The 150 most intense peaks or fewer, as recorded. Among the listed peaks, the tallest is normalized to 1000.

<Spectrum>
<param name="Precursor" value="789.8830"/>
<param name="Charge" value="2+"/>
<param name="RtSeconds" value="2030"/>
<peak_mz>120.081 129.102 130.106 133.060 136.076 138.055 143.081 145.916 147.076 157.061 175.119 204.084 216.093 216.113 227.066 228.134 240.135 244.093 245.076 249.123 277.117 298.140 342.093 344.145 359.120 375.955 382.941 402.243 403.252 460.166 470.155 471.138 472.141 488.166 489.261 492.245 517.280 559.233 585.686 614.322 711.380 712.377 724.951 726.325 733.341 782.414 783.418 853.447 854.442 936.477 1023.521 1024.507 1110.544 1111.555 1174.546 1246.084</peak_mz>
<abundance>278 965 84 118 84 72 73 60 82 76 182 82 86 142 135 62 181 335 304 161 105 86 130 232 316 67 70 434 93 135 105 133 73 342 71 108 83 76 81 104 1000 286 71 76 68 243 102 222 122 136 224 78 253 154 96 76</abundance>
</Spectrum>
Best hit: FEKSSM[Oxidation]AAPPDNLR (confidence 99%)
Mods: oxidation on M6; Molecular formula: C67H107N19O23S; Calculated monoisotopic mass: 1577.7508 Da; Intensity explained: 45%; Bonds covered: 10 of 13; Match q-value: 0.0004; Precursor neutral mass: 1577.751 Da; Peptide ends: one end was not made by the enzyme; Order not fixed by the main ion series: F1-E2, S5-M6, N12-L13
Labelled peaks:
175.119: y1+
402.243: y3+
517.280: y4+
614.322: y5+
711.380: y6+
782.414: y7+
853.447: y8+
1174.546: y11+
277.117: b2+
492.245: b4+
726.325: b6+
1023.521: y10-CH4SO+
1110.544: y11-CH4SO+
249.123: a2+
240.135: int AAP
120.081: immonium F
712.377: y6+ isotope
783.418: y7+ isotope
1111.555: y11-CH4SO+ isotope

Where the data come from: Trypsin shaving of the conidial surface of four Aspergillus species (A. fumigatus, A. fischeri, A. oerlinghausenensis, A. lentulus) in resting and swollen (4 h germinated) conidia. The aim is to find surface proteins unique to A. fumigatus. Three biological replicates per species. The sample: material: conidial surface peptides (trypsin shaving); medium: potato dextrose agar. Enzyme used for proteolysis: trypsin. These spectra were measured on Q Exactive HF.